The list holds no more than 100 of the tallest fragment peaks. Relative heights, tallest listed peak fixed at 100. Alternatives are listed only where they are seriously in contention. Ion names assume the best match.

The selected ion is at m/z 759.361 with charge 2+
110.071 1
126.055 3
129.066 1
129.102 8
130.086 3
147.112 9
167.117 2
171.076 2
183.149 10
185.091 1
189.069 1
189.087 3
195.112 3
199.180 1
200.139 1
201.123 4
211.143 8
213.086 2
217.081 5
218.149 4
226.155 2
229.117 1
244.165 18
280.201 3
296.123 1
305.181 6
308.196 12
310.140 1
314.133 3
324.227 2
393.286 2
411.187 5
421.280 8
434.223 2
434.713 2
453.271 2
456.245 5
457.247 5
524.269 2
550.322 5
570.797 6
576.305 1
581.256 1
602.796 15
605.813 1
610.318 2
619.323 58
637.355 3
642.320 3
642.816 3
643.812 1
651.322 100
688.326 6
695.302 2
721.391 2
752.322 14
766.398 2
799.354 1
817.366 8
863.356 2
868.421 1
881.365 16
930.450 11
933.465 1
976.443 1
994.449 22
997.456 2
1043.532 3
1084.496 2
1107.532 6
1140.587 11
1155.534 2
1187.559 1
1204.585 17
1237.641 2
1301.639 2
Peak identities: y1-18 129.102; y1-17 130.086; y1 147.112; PP-28 internal 167.117; PI-28 internal 183.149; DP-28 internal 185.091; a2 189.087; PP internal 195.112; y2-18 200.139; y2-17 201.123; PI internal 211.143; DP internal 213.086; b2 217.081; y2 218.149; b3-18 296.123; y3 305.181; PPI internal 308.196; DPP internal 310.140; b3 314.133; PII internal 324.227; b4 411.187; PPII internal 421.280; y4 434.223; PIIE internal 453.271; b5 524.269; PPIIE internal 550.322; y11-64(2+) 570.797; y5 581.256; y11(2+) 602.796; y12-64(2+) 619.323; b6 637.355; y12-18(2+) 642.320; y12-18(2+) 13C 642.816; y12(2+) 651.322; y7-64 688.326; y6 695.302; y7 752.322; b7 766.398; y8-64 817.366; y8-18 863.356; y8 881.365; y9-64 930.450; y9-18 976.443; y9 994.449; y10-64 1043.532; b10 1084.496; y10 1107.532; y11-64 1140.587; y11-17 1187.559; y11 1204.585; y12-64 1237.641; y12 1301.639
Proposed peptide: TDPPIIEGNM(+15.99)ESAK [99%]
Modifications: oxidation on M10
Chemical formula: C63H104N16O25S
Calculated mass: 1516.7079 Da
Share of listed intensity explained: 87%
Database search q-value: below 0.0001
Protein: Contactin-1 (Cntn1, P12960)
Position in protein: 656-669
Neutral mass: 1516.707 Da
Order taken from the database: T1-D2

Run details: Taxon: Mus musculus. Sample conditions: material: whole brain; genotype: microglia-specific Grb2 knockout (Cx3cr1-Cre Grb2 fl/fl); health: hydrocephalus. For digestion, trypsin was used. Spectra were acquired by HCD fragmentation; the instrument was Q Exactive Plus.